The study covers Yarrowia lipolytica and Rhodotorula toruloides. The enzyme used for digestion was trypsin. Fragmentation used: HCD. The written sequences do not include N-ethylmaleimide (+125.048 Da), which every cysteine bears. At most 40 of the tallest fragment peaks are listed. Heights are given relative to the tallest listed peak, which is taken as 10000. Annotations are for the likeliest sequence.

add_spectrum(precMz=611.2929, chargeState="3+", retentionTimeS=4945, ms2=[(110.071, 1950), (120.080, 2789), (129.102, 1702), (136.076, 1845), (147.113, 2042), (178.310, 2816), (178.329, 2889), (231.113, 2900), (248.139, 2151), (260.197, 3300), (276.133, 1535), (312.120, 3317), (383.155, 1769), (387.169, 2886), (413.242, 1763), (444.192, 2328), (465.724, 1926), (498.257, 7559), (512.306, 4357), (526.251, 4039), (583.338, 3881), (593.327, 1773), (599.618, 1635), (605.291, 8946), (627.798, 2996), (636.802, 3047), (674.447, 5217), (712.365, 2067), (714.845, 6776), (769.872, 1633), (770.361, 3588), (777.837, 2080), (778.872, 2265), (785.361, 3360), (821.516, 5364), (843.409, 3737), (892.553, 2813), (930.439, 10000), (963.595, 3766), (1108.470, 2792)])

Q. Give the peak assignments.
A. 147.113 (y1 +K); 260.197 (y2 +L); 712.365 (y6); 843.409 (y7 +M); 930.439 (y8 +S); 465.724 (y8 2+); 636.802 (y11 2+ +ENV); 714.845 (y13 2+ +GV); 778.872 (y14 2+ +Q); 276.133 (b2 +QF); 129.102 (y1-H2O); 627.798 (y11-H2O 2+); 769.872 (y14-H2O 2+); 770.361 (y14-NH3 2+); 387.169 (b3-NH3); 444.192 (b4-NH3); 785.361 (b7-H2O); 777.837 (b14-H2O 2+); 248.139 (a2); 605.291 (precursor-H2O 3+); 110.071 (immonium H); 120.080 (immonium F)

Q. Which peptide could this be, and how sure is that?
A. QFQGVENVSMEAHDLK (firm)